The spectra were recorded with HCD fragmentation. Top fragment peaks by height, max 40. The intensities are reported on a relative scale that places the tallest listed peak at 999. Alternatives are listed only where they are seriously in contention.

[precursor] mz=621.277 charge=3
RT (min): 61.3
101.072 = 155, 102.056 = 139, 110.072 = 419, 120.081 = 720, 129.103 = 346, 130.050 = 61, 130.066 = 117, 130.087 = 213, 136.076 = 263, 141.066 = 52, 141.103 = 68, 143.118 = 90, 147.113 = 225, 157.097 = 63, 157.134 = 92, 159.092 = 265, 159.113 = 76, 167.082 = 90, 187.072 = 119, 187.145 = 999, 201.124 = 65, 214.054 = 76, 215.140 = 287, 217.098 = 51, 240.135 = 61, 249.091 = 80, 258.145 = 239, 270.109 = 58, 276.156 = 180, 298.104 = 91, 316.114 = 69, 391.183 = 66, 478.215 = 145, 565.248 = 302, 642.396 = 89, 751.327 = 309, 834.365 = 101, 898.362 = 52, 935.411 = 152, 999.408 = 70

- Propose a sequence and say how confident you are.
  TLEGEFSVTM[+15.9949]WSSDEK (confidence 99%)

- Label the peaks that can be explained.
  102.056	Imm-E
120.081	Imm-F
129.103	y_1-H2O
130.087	y_1-NH3
147.113	y_1
159.092	Imm-W
187.072	int EG
187.145	a_2
201.124	int VT
215.140	b_2
249.091	int TM[+15.9949]
258.145	y_2-H2O
276.156	y_2
298.104	int EGE-H2O
316.114	int EGE
391.183	y_3
478.215	y_4
565.248	y_5
751.327	y_6
834.365	y_7-CH4SO
898.362	y_7
935.411	y_8-CH4SO
999.408	y_8

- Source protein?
  Transcriptional repressor protein YY1 (YY1, P25490), residues 214 to 229.

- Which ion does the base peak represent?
  Peak at m/z 187.145, assigned a_2: the first 2 residues (TL), charge 1+, minus CO.

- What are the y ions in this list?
  y1, y2, y3, y4, y5, y6, y7 and y8.